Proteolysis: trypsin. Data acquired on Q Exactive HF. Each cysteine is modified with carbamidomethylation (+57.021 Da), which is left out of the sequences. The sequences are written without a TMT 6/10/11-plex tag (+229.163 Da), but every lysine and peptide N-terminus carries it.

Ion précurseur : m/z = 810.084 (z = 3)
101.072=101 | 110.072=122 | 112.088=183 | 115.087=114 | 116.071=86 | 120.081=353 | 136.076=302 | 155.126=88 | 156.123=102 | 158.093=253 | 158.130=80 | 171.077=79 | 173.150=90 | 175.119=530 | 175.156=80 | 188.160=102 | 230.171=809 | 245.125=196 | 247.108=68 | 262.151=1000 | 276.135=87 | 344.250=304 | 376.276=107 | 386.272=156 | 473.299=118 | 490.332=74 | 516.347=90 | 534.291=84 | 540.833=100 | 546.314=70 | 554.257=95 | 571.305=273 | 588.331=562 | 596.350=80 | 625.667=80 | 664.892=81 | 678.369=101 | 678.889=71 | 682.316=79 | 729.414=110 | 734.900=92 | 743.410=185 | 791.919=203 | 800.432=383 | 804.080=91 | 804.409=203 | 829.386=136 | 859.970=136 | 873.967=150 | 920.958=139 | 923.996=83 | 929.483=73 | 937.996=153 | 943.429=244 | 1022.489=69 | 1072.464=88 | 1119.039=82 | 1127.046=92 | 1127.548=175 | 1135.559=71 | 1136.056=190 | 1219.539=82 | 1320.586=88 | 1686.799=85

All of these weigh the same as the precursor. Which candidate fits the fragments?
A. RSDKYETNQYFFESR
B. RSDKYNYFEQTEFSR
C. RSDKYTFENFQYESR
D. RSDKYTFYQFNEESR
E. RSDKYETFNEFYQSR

It's C: RSDKYTFENFQYESR.

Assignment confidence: 99%
Explained peaks: {"101.07": "Q immonium", "112.09": "R-NH3 immonium", "120.08": "F immonium", "136.08": "Y immonium", "158.09": "y1-NH3", "175.12": "y1", "230.17": "whole tag", "245.13": "y2-NH3", "262.15": "y2", "276.14": "FQ internal", "386.27": "b1", "473.30": "b2", "546.31": "b5-NH3²⁺", "554.26": "y4", "571.31": "b3-NH3", "588.33": "b3", "596.35": "b6-H2O²⁺", "678.89": "b7²⁺", "682.32": "y5", "734.90": "b8-NH3²⁺", "743.41": "b8²⁺", "791.92": "b9-NH3²⁺", "800.43": "b9²⁺", "804.08": "prec-H2O³⁺", "804.41": "prec-NH3³⁺", "829.39": "y6", "873.97": "b10²⁺", "920.96": "y12²⁺", "929.48": "b11-NH3²⁺", "938.00": "b11²⁺", "943.43": "y7", "1072.46": "y8", "1219.54": "y9", "1320.59": "y10"}